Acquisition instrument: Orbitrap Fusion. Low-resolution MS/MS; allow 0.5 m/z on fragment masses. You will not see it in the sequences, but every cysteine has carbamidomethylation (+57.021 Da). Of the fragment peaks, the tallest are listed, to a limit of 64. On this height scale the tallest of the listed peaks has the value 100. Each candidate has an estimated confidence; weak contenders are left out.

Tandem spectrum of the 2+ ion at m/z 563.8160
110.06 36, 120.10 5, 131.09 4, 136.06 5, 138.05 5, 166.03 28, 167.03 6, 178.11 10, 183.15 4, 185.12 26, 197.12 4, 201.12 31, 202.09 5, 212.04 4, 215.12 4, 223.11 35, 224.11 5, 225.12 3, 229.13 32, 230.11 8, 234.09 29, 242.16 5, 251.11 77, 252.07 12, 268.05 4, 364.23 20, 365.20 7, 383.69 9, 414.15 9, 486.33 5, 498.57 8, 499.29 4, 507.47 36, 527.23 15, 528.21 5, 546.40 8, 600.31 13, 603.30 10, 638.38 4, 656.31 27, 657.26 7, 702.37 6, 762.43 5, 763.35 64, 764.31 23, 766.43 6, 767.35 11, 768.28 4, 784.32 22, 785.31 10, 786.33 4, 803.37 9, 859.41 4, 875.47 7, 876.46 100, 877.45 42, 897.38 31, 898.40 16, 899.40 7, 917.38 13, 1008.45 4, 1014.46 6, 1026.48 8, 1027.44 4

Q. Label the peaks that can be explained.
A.
110.06: Imm-H
136.06: Imm-Y
185.12: y1
223.11: a2
234.09: b2-17
251.11: b2
268.05: y2-18
364.23: b3
365.20: b3 isotope
486.33: y4
499.29: a4
507.47: y8^2+
527.23: b4
528.21: b4 isotope
600.31: y5
763.35: y6
764.31: y6 isotope
859.41: y7-17
876.46: y7
877.45: y7 isotope

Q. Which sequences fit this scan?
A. LHLYNSLTR[Label:13C(6)15N(4)] 99%

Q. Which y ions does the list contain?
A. y1, y4, y5, y6, y7 and y8.